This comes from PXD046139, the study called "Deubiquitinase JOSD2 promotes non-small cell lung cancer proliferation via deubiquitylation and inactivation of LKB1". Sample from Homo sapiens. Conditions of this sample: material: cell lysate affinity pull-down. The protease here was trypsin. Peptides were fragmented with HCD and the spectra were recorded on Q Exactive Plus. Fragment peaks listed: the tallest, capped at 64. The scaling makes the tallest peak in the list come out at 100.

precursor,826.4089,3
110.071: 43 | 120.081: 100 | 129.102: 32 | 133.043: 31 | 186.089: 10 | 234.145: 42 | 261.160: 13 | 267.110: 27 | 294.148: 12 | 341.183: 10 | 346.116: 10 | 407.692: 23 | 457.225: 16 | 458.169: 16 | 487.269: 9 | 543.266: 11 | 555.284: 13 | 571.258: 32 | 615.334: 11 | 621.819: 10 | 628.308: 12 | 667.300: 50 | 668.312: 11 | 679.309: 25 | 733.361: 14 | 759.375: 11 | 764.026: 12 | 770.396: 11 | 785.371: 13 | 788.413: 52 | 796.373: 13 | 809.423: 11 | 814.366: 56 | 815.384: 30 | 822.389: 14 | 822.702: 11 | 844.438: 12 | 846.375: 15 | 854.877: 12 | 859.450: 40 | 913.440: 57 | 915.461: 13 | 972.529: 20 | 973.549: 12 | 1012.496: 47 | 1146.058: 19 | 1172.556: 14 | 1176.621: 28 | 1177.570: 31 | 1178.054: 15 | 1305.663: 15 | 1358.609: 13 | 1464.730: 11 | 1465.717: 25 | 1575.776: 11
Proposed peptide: HESAEIFVVC(cam)Q(deam)GFLAPDKVDSK
Reliability: 0.60
Alternatives: HESAEIFVVC(cam)QGFLAPDKVDSK isolated at M+1, probability 0.40
Measured neutral mass: 2476.205 Da
Labelled peaks (top candidate):
110.071: 43 = imm(H) | 120.081: 100 = imm(F) | 129.102: 32 = y1-H2O | 133.043: 31 = imm(C(cam)) | 186.089: 10 = ? | 234.145: 42 = y2 | 261.160: 13 = int. IF | 267.110: 27 = b2 | 294.148: 12 = ? | 341.183: 10 = int. PDK | 346.116: 10 = ? | 407.692: 23 = b7^2 | 457.225: 16 = b8^2 | 458.169: 16 = ? | 487.269: 9 = ? | 543.266: 11 = ? | 555.284: 13 = ? | 571.258: 32 = ? | 615.334: 11 = ? | 621.819: 10 = ? | 628.308: 12 = ? | 667.300: 50 = b6 | 668.312: 11 = ? | 679.309: 25 = ? | 733.361: 14 = y13^2 | 759.375: 11 = ? | 764.026: 12 = ? | 770.396: 11 = y7-H2O | 785.371: 13 = ? | 788.413: 52 = y7 | 796.373: 13 = b7-H2O | 809.423: 11 = ? | 814.366: 56 = b7 | 815.384: 30 = ? | 822.389: 14 = ? | 822.702: 11 = ? | 844.438: 12 = ? | 846.375: 15 = ? | 854.877: 12 = ? | 859.450: 40 = y8 | 913.440: 57 = b8 | 915.461: 13 = ? | 972.529: 20 = y9 | 973.549: 12 = ? | 1012.496: 47 = b9 | 1146.058: 19 = ? | 1172.556: 14 = b10 | 1176.621: 28 = y11 | 1177.570: 31 = ? | 1178.054: 15 = ? | 1305.663: 15 = y12 | 1358.609: 13 = b12 | 1464.730: 11 = ? | 1465.717: 25 = y13 | 1575.776: 11 = ?